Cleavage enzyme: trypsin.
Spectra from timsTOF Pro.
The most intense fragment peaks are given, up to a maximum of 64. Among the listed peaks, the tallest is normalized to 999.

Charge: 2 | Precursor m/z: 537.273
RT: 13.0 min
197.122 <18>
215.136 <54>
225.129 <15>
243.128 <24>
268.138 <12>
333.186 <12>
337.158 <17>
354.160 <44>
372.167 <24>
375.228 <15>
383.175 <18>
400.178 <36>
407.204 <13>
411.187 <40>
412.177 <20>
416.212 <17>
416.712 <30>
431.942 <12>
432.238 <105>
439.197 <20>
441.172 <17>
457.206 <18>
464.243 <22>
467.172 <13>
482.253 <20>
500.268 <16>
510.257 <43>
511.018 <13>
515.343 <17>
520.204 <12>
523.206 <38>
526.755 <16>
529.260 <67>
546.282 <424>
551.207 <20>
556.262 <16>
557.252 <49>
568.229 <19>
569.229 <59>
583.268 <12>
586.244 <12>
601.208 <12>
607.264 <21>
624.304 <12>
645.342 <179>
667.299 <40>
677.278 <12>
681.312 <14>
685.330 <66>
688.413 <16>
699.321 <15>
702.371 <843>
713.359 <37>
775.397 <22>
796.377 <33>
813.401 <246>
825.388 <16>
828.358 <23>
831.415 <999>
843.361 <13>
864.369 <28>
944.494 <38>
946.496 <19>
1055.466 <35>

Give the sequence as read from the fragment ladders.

For the precursor at m/z 537.273 in charge state 2+, the neutral mass is 1072.531 Da.

With water plus a proton (19.018) as the starting point, the y ladder from the C-terminus reads:
y? 375.228: +356.210 = a gap of unknown composition
y? 432.238: +57.010 = G
y? 546.282: +114.044 = N
y? 645.342: +99.060 = V
y? 702.371: +57.029 = G
y? 831.415: +129.044 = E
y? 944.494: +113.079 = L/I
Beyond the last y ion, up to the whole peptide (MH+): 129.04 = E

b ions in order from the N-terminus, measured from a proton (1.007):
b2 243.128: +242.121 = possibly E + L/I, or K + N, or N + Q
b3 372.167: +129.039 = E
b? 699.321: +327.154 = a gap of unknown composition
b? 828.358: +129.037 = E
From the last b ion to the whole peptide (MH+, less water): 227.17 = possibly K + V

So far the sequence reads ELEGVNGE[gap 227.17], with masses in place of the unread parts. Read L as L or I.

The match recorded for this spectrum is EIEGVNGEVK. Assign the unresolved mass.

- VK: calculated 227.163, observed 227.17
The peptide's calculated mass is 1072.540 Da.

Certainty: confident
Peak identities: 215.136 is a_2 | 243.128 is b_2 | 354.160 is b_3-H2O | 372.167 is b_3 | 375.228 is y_3 | 400.178 is int(EGVN) | 407.204 is y_8-H2O²⁺ | 411.187 is b_4-H2O | 416.212 is y_8²⁺ | 432.238 is y_4 | 464.243 is y_9-NH3²⁺ | 510.257 is b_5-H2O | 529.260 is y_5-NH3 | 546.282 is y_5 | 624.304 is b_6-H2O | 645.342 is y_6 | 681.312 is b_7-H2O | 699.321 is b_7 | 702.371 is y_7 | 813.401 is y_8-H2O | 828.358 is b_8 | 831.415 is y_8 | 944.494 is y_9